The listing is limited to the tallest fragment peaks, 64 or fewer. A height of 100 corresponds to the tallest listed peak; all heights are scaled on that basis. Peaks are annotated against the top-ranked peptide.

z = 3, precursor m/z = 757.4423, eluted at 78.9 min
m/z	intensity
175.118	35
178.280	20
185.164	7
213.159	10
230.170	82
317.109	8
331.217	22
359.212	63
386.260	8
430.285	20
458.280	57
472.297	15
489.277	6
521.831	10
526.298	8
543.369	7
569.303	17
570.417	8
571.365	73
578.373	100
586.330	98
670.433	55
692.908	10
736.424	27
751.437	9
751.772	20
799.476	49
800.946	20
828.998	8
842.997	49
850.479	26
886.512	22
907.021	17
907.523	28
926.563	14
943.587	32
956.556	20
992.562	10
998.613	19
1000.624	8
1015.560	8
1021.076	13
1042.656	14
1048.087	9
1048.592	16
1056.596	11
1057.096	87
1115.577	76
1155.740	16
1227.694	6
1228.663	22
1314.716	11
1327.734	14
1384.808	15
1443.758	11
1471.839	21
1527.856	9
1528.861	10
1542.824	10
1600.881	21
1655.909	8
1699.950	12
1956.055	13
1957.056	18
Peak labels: y1 175.12, internal-LV-CO 185.16, internal-LV 213.16, intact tag 230.17, internal-SGGD 317.11, a1 430.29, b1 458.28, y7++ 472.30, y5 489.28, y8++ 521.83, a2 543.37, y6-NH3 569.30, internal-LVK[+229.1629] 570.42, b2 571.37, y9++ 578.37, y6 586.33, b3 670.43, y12++ 692.91, y13++ 736.42, prec-H2O+++ 751.44, prec-NH3+++ 751.77, b4 799.48, y14++ 800.95, b11++ 843.00, y15++ 850.48, b5 886.51, y16++ 907.02, y16++ iso1 907.52, y7-NH3 926.56, y7 943.59, y8 1042.66, b8 1115.58, y9 1155.74, b9 1228.66, b10 1327.73, y12 1384.81, y13 1471.84, y14 1600.88, y15 1699.95
Candidates:
1. [+229.1629]-K[+100.0160]LVESGGDLVK[+229.1629]PGGSLR (45%)
2. [+229.1629]-K[+100.0160]LVESGGDLVK[+229.1629]PGGSIR (45%)
Leucine and isoleucine cannot be told apart here.

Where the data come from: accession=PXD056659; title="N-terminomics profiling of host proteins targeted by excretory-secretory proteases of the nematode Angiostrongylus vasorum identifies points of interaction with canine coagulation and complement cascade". Species listed for the study: Canis lupus familiaris and Angiostrongylus vasorum. The study asks which canine blood proteins are cleaved by excretory/secretory proteins (ESP, containing proteases) of the nematode Angiostrongylus vasorum. Plasma and serum from 5 healthy dogs were incubated with ESP or PBS. N-terminal peptides were enriched by TAILS with TMT10plex labelling, so each run holds all 10 samples of one material, injected in technical triplicate. The sample: material: serum; health: healthy; tmt channels: Angiostrongylus vasorum ESP-treated and PBS control, 5 dogs each; extract: post-polymer N-terminal peptides (TAILS). Digest: trypsin. Run on Orbitrap Fusion Lumos, fragmented with HCD.